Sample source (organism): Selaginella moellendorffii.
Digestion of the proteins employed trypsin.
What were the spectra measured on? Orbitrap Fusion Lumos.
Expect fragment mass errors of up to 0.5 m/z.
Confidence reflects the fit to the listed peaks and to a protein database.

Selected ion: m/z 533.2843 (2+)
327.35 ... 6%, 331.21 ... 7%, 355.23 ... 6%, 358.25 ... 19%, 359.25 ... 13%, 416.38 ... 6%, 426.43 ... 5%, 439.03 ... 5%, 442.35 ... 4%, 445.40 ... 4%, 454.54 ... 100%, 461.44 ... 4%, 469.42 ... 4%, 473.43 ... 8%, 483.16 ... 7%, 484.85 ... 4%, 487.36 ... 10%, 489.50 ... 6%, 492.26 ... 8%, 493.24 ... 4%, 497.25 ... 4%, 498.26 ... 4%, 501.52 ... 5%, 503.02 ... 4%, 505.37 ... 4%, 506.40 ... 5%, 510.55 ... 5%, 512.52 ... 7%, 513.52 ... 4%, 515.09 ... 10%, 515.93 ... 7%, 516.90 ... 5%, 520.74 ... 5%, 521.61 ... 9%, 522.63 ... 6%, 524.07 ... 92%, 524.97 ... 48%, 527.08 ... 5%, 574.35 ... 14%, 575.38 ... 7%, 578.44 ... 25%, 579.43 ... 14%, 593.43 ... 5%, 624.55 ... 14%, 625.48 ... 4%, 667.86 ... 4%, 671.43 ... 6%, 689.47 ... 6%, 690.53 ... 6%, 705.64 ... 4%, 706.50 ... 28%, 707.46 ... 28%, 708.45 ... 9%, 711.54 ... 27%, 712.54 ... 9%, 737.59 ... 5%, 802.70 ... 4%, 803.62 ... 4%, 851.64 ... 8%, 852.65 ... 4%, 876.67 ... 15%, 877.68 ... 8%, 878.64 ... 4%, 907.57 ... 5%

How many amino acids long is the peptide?
It contains 10 residues.

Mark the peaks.
461.44 → y4
624.55 → y5
711.54 → y6
907.57 → y8
454.54 → y8^2+
355.23 → b4
442.35 → b5
706.50 → b7
327.35 → a4
524.07 → prec-H2O^2+
625.48 → y5 isotope
712.54 → y6 isotope

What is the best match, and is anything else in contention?
- TGPVSYTVNK - strong, 95%

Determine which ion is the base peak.
Peak m/z 454.54 -> y8^2+: the last 8 residues (PVSYTVNK), charge 2+.

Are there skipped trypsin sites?
Zero.

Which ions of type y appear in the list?
y4, y5, y6 and y8.

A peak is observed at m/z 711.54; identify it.
The annotation at m/z 711.54 is y6, which stands for the last 6 residues (SYTVNK), charge 1+.